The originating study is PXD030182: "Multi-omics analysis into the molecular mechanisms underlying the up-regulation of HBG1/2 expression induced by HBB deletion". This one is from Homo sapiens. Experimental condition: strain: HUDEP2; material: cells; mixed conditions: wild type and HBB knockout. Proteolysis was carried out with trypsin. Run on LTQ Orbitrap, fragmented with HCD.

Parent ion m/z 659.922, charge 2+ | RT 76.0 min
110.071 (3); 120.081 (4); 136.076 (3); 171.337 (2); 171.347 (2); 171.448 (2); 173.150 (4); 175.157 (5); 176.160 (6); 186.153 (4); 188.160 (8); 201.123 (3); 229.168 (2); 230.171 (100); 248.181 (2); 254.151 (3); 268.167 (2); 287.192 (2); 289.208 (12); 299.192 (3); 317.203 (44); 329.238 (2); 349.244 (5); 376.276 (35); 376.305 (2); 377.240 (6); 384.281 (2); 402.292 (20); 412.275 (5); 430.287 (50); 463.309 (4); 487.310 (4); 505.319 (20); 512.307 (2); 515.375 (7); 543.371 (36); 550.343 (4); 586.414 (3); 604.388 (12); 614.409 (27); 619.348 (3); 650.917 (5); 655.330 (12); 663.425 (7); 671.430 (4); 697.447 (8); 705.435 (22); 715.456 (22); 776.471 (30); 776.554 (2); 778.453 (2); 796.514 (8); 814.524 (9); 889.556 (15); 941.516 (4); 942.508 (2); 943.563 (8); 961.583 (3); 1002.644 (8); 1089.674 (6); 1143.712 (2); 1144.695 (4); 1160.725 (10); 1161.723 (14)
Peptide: (tmt)-SLIATVEK(tmt), probability 0.99
Formula: C54[13C]8H109N11[15N]2O17
Intensity explained: 76%
Cleavages seen: 7 of 7
Taxon: Homo sapiens
Measured neutral mass: 1317.829 Da
Peak identities: 201.123 -> internal TV | 230.171 -> whole tag | 289.208 -> a1 | 317.203 -> b1 | 376.276 -> y1 | 402.292 -> a2 | 412.275 -> b2-H2O | 430.287 -> b2 | 487.310 -> y2-H2O | 505.319 -> y2 | 515.375 -> a3 | 543.371 -> b3 | 586.414 -> a4 | 604.388 -> y3 | 614.409 -> b4 | 650.917 -> precursor-H2O^2 | 697.447 -> b5-H2O | 705.435 -> y4 | 715.456 -> b5 | 776.471 -> y5 | 796.514 -> b6-H2O | 814.524 -> b6 | 889.556 -> y6 | 943.563 -> b7 | 1002.644 -> y7